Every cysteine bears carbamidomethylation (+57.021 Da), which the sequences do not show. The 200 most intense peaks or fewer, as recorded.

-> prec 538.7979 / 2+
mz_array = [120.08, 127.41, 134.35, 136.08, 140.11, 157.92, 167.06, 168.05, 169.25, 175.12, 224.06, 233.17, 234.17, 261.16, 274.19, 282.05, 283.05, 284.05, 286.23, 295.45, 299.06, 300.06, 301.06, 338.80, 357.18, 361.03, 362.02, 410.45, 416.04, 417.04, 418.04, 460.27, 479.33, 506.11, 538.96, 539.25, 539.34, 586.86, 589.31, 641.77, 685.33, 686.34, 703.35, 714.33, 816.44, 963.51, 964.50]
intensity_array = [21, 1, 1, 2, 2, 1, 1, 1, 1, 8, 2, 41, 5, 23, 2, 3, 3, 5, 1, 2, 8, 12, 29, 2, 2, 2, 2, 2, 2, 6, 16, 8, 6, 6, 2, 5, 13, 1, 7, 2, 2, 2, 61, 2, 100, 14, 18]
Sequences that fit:
#1 LFINEWVR, probability 0.99
Modified residues: none | Theoretical neutral mass: 1075.5815 Da | Share of listed intensity explained: 64% | Protein: Leukocyte elastase inhibitor-like isoform X1 (LOC113497357, A0A7E5VWM7) | Taxon: Trichoplusia ni | Measured neutral mass: 1075.581 Da
Ion assignments: Imm-F = 120.08, y1 = 175.12, a2 = 233.17, a2 isotope = 234.17, b2 = 261.16, y2 = 274.19, INE internal = 357.18, y3 = 460.27, y4 = 589.31, y5-NH3 = 686.34, y5 = 703.35, y6 = 816.44, y7 = 963.51

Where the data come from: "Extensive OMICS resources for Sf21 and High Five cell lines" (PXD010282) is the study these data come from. The study covers Spodoptera frugiperda and Trichoplusia ni. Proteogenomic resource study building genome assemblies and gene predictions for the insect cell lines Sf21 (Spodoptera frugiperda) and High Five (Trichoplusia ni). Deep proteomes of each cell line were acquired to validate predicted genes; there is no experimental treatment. Recorded for this sample: strain: High Five; material: cells; extract: tryptic peptides, high pH reversed-phase prefractionated; method: MaxQuant Andromeda peak list, HCD FTMS. Proteins were digested with trypsin. Fragment m/z values are singly charged equivalents where a charge could be assigned, and as recorded otherwise.